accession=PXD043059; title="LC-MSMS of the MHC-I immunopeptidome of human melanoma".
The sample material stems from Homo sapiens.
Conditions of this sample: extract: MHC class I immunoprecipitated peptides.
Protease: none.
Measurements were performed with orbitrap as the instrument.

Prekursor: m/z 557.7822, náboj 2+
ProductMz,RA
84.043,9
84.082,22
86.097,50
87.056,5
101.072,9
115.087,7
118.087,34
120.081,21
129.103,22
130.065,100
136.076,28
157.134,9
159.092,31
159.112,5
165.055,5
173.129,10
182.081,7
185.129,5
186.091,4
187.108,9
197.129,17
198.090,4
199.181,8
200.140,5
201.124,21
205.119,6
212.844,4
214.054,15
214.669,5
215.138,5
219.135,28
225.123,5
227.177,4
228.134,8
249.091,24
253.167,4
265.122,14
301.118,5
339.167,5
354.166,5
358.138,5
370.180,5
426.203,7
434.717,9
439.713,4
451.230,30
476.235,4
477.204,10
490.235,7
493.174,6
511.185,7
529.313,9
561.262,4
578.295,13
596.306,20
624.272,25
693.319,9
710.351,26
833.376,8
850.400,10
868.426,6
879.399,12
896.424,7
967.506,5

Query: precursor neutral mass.
Using (m/z − 1.00728) × 2, the mass is 1113.550 Da.

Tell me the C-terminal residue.
V = valine.

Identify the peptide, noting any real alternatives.
[-17.0265]-QLNKENWTV
How sure: very strong

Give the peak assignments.
118.087 y1+
219.135 y2+
225.123 b2+
339.167 b3+
596.306 b5+
710.351 b6+
896.424 b7+
201.124 y2-H2O+
578.295 b5-H2O+
693.319 b6-NH3+
879.399 b7-NH3+
439.713 b7-H2O++
490.235 b8-H2O++
84.043 a1+
197.129 a2+
84.082 imm(K-NH3)
86.097 imm(L/I)
87.056 imm(N)
101.072 imm(Q)
159.092 imm(W)